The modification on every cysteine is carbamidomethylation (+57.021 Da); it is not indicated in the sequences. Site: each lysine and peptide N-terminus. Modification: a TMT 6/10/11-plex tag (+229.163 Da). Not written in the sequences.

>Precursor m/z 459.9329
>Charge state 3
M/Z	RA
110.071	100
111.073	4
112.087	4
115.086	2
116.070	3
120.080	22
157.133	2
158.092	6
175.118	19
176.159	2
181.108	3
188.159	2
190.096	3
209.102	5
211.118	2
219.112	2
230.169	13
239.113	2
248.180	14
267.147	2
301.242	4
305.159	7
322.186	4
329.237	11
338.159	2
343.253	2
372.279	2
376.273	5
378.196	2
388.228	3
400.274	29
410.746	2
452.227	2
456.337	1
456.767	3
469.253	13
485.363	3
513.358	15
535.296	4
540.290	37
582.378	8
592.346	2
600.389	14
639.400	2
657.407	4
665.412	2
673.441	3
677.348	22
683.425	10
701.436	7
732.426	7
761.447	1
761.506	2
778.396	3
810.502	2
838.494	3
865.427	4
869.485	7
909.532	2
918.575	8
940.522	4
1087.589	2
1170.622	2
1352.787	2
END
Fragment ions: imm(H) 110.071, y4+ 540.290, b2+ 400.274, imm(F) 120.080, y5+ 677.348, y1+ 175.118, b3+ 513.358, b4+ 600.389, whole tag 230.169, y3+ 469.253, b1+ 329.237, b5-H2O+ 683.425, b4-H2O+ 582.378, b5+ 701.436, y2-NH3+ 305.159, y1-NH3+ 158.092, internal-HA 209.102, y7+ 865.427, y2+ 322.186, imm(H) isotope 111.073, a1+ 301.242, imm(R-NH3) 112.087, a3+ 485.363, b6+ 838.494, internal-HA-CO 181.108, y6+ 778.396, a5+ 673.441, a6+ 810.502, y3-NH3+ 452.227, b7+ 909.532, b6-H2O++ 410.746, internal-AF 219.112, a2+ 372.279, internal-TH-CO 211.118, internal-TH 239.113
Call: VAISTHAFFR
Certainty: 99%
Formula: C62[13C]4H101N16[15N]O15
Theoretical neutral mass: 1376.7768 Da
Bonds covered: 9 of 9
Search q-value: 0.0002
Source protein: FERM, RhoGEF and pleckstrin domain-containing protein 2 (NEMVEDRAFT_v1g216385, A7SRN5)
Residues: 293-302
Protein's organism: Nematostella vectensis
Measured neutral mass: 1376.777 Da

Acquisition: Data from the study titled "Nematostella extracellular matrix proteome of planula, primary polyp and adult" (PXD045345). In terms of species, the sample is from Nematostella vectensis. Sample details: material: decellularized mesoglea (extracellular matrix). Proteolysis: trypsin. Analysis was carried out on Q Exactive.